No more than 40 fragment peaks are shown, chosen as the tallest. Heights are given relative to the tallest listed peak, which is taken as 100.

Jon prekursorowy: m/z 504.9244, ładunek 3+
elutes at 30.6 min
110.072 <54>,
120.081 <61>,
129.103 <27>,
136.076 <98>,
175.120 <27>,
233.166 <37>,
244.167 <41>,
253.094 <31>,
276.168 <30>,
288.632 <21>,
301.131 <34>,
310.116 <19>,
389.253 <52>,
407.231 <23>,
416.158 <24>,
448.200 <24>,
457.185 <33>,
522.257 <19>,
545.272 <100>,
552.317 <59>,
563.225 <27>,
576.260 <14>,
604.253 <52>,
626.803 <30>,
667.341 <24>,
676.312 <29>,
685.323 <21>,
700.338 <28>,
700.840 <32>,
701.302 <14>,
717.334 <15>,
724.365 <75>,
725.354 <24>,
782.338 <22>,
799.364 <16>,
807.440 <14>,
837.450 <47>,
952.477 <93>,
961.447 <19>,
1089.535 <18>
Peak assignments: y1 +R 175.120, y2 +T 276.168, y3 +L 389.253, y4 +Y 552.317, y5 +D 667.341, y6 +G 724.365, y7 +I 837.450, y8 +D 952.477, y9 +H 1089.535, y9^2 545.272, y10^2 +Y 626.803, y11^2 +F 700.338, b5 676.312, b8 +IGD 961.447, a2 233.166, int. HD 253.094, int. YH 301.131, int. YHD 416.158, int. FYH 448.200, int. FYHD 563.225, Imm-H 110.072, Imm-F 120.081, Imm-Y 136.076, y11^2 isotope 700.840
Leading candidate: IFYHDIGDYLTR [99%]
Modifications: none
Elemental formula: C71H101N17O20
Error: +6.9 ppm
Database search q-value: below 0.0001
From protein: Adenine specific DNA methyltransferase, putative (DVU_2175, Q72A22)
Residues whose order the peaks leave open: none
Likely interfering peptide: DGHFFLNYDYPK (3+), giving y2 244.167, b3 310.116, y3 407.231, b4 457.185, y4 522.257, b5 604.253, y5 685.323, b6 717.334, y6 799.364

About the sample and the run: Organisms in this study: Nitratidesulfovibrio vulgaris str. Hildenborough and Methanococcus maripaludis S2. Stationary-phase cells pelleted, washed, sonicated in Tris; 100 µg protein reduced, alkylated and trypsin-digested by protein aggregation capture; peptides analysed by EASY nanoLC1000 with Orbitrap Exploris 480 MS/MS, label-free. Conditions of this sample: material: whole cells; medium: CCMA medium, anaerobic, 37 °C; time: stationary phase. Protease used: trypsin. Precursors were fragmented using HCD; instrument: Orbitrap Exploris 480.